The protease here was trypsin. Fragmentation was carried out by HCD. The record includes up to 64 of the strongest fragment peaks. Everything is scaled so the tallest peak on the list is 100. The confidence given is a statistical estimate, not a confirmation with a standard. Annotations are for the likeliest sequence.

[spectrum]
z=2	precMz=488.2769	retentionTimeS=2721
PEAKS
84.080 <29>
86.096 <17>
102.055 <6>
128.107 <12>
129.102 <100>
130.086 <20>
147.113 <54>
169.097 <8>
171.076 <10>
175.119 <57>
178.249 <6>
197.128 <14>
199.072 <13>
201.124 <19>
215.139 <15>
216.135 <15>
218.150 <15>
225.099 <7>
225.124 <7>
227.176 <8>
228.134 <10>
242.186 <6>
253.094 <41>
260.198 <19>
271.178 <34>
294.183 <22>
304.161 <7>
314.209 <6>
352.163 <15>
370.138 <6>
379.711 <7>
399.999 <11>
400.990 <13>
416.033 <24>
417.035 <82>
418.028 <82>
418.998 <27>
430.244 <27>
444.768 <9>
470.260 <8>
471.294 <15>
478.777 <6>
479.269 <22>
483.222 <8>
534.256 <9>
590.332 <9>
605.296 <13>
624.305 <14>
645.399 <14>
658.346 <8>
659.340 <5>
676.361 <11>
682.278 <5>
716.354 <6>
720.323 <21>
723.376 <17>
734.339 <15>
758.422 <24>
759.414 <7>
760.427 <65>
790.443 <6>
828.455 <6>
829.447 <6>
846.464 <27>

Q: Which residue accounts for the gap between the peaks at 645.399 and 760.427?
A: Observed 115.028, residue mass 115.027, matched to aspartate (D).

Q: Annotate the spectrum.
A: 147.113 = y(1)+ +K | 260.198 = y(2)+ +I | 645.399 = y(6)+ | 760.427 = y(7)+ +D | 444.768 = y(8)++ +K | 216.135 = b(2)+ +SK | 716.354 = b(7)+ | 829.447 = b(8)+ +I | 129.102 = y(1)-H2O+ | 130.086 = y(1)-NH3+ | 242.186 = y(2)-H2O+ | 479.269 = precursor-H2O++ | 314.209 = internal SII | 84.080 = immonium K-NH3 | 86.096 = immonium L/I

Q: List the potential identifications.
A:
- SKDANSIIK | 0.98

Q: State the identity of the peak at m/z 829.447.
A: The ion b(8)+ accounts for m/z 829.447: the first 8 residues (SKDANSII), charge 1+.

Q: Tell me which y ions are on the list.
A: y1, y2, y6, y7 and y8.

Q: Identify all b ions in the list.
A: b2, b7 and b8.